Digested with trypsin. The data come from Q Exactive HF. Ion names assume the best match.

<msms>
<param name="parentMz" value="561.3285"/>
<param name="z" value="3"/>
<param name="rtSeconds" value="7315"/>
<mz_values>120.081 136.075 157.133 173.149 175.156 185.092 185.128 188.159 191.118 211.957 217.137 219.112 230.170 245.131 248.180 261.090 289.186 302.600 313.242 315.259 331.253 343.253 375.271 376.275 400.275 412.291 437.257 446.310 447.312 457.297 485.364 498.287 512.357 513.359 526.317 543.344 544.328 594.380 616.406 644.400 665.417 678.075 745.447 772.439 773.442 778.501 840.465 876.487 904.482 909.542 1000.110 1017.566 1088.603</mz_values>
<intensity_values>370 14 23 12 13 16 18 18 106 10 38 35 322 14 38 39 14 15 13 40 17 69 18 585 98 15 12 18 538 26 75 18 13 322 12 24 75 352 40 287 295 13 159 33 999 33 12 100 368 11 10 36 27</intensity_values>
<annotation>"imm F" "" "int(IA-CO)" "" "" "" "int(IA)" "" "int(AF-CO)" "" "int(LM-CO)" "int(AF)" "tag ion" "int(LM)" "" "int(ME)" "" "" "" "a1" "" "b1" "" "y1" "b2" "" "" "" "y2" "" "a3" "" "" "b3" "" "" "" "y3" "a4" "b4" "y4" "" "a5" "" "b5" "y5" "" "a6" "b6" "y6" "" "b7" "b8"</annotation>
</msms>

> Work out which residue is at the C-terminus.
K = lysine.

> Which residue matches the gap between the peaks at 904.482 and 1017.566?
gap=113.084; residue=leucine or isoleucine (L/I); residue mass=113.084

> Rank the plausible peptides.
[+229.1629]-LGLMEMIAFAK[+229.1629] (99%)

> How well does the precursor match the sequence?
-4.5 ppm, based on a calculated m/z of 561.3310.

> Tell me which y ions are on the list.
y1, y2, y3, y4, y5 and y6.